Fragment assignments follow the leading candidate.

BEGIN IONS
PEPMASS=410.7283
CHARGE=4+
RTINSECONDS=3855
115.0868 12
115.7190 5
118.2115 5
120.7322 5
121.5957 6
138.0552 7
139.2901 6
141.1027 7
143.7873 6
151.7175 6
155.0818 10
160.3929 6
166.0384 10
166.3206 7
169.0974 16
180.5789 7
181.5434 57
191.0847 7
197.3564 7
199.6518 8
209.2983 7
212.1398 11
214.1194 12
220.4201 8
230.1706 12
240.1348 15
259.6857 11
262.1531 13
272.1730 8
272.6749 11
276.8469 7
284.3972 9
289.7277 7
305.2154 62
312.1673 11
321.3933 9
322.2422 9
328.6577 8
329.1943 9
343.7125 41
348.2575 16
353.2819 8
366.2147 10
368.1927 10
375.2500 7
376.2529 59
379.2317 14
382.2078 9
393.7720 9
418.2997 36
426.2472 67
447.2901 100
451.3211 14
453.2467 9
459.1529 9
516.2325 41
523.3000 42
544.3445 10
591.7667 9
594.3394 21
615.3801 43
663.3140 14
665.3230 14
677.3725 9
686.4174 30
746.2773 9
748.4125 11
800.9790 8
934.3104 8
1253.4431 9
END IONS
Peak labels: y2 at 272.1730, y3 at 329.1943, y4 at 426.2472, y5 at 523.3000, y5++ at 262.1531, y6 at 594.3394, b1 at 376.2529, b2 at 447.2901, b3 at 544.3445, b4 at 615.3801, b5 at 686.4174, y3-NH3 at 312.1673, y7-CH4SO at 677.3725, y8-CH4SO at 748.4125, a1 at 348.2575, internal AAA at 214.1194, internal APA at 240.1348, internal PAAAA at 382.2078, internal PAAAAA at 453.2467, tag ion at 305.2154
Match: [TMTpro]-AAPAAAAAM[Oxidation]APPGPR [99%]
PTMs: a TMTpro tag on the N-terminus and oxidation on M9
Chemical formula: C65[13C]7H119N19[15N]2O20S
Mass error: +0.3 ppm
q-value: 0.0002
Measured neutral mass: 1638.884 Da
Order not shown by the fragments: A6-M9, P14-R15

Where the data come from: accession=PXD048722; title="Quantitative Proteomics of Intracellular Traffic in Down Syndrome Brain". The analysed material came from Mus musculus. Digestion of the proteins employed trypsin. For these measurements the instrument was Orbitrap Fusion.